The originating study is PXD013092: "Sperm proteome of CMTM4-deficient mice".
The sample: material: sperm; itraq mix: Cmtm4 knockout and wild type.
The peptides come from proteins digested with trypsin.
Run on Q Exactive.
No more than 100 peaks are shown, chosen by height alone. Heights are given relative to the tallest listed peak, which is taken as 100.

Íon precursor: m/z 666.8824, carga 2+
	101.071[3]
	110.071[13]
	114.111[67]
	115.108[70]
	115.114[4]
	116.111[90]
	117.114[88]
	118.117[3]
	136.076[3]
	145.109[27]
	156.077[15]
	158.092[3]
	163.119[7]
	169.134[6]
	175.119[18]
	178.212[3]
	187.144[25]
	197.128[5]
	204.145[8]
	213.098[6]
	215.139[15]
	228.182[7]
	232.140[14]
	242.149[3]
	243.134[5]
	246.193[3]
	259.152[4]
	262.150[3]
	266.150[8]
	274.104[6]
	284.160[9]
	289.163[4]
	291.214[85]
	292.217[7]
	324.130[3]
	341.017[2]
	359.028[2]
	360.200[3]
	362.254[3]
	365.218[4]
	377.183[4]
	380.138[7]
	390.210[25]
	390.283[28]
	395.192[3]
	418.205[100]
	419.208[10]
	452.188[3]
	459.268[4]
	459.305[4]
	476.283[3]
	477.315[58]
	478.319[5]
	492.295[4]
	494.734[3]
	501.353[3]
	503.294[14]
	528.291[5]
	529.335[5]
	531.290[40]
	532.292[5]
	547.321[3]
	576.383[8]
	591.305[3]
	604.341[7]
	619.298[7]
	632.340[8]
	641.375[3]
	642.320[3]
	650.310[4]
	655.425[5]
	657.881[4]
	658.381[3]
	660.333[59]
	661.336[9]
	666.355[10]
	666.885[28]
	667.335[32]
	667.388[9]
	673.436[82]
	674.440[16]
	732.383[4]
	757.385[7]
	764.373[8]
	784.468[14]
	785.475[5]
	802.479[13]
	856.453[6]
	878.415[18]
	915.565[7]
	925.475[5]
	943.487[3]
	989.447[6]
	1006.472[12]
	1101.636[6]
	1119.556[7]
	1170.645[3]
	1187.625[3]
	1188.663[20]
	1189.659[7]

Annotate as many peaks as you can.
y1 +K(+144.10)	291.214
y2 +V	390.283
y3 +S	477.315
y4 +V	576.383
y5 +P	673.436
y6 +E	802.479
y7 +I	915.565
y9 +GE	1101.636
b1 +(+144.10)-S	232.140
b2 +G	289.163
b3 +E	418.205
b4 +I	531.290
b5 +E	660.333
b6 +P	757.385
b7 +V	856.453
b8 +S	943.487
y3-H2O	459.305
y5-H2O	655.425
y6-H2O	784.468
b5-H2O	642.320
b8-H2O	925.475
a1	204.145
a3	390.210
a4	503.294
a5	632.340
precursor-H2O++	657.881
precursor++	666.885
PV-CO internal	169.134
PV internal	197.128
EI-CO internal	215.139
EI internal	243.134
PVS-H2O internal	266.150
PVS internal	284.160
tag ion	145.109
tag reporter	114.111
tag reporter	115.108
tag reporter	115.114
tag reporter	116.111
tag reporter	117.114
tag reporter isotope	118.117
y1 isotope	292.217
b3 isotope	419.208
y3 isotope	478.319
b4 isotope	532.292
precursor-H2O++ isotope	658.381
b5 isotope	661.336
precursor++ isotope	667.388
y5 isotope	674.440
y6-H2O isotope	785.475

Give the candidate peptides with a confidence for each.
(+144.10)-SGEIEPVSVK(+144.10) (almost certain)

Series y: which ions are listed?
y1, y2, y3, y4, y5, y6, y7 and y9.

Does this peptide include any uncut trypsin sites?
Missed cleavages: none.

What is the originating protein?
10 kDa heat shock protein, mitochondrial (Hspe1, Q64433), residues 57 to 66 (shared; other genes: 1).

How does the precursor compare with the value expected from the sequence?
With a calculated m/z of 666.8843, the error comes to -2.8 ppm.